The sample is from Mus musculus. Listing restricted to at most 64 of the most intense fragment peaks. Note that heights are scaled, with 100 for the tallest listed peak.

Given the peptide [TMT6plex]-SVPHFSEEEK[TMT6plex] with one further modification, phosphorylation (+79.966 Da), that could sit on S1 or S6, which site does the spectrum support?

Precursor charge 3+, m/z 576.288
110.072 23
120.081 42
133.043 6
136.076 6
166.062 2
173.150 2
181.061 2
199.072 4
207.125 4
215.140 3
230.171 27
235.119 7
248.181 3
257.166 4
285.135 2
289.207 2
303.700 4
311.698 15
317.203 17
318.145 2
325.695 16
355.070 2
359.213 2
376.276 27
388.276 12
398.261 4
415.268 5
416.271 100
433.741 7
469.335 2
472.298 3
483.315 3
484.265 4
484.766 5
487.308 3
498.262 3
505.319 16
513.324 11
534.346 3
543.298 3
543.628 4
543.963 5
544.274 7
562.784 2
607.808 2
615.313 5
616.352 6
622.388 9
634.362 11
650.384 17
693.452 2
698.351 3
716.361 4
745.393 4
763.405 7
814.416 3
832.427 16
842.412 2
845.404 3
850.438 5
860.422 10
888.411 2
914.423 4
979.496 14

S6, not S1, is consistent with b1 at 317.203, b2 at 416.271 and b4 at 650.384. S6 carries the modification: [TMT6plex]-SVPHFS[Phospho]EEEK[TMT6plex].

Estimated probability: 0.99
Fragment assignments: {"110.07": "imm. H", "120.08": "imm. F", "207.13": "internal PH-CO", "230.17": "cleaved tag", "235.12": "internal PH", "285.14": "internal HF", "289.21": "a1", "317.20": "b1", "325.70": "b4++", "376.28": "y1", "388.28": "a2", "398.26": "b2-H2O", "416.27": "b2", "433.74": "b6-H3PO4++", "487.31": "y2-H2O", "498.26": "b7-H3PO4++", "505.32": "y2", "513.32": "b3", "543.63": "parent-H3PO4+++", "543.96": "parent-H3PO4+++ isotope", "562.78": "b8-H3PO4++", "616.35": "y3-H2O", "622.39": "a4", "634.36": "y3", "650.38": "b4", "745.39": "y4-H2O", "763.41": "y4", "832.43": "y5-H3PO4", "979.50": "y6-H3PO4"}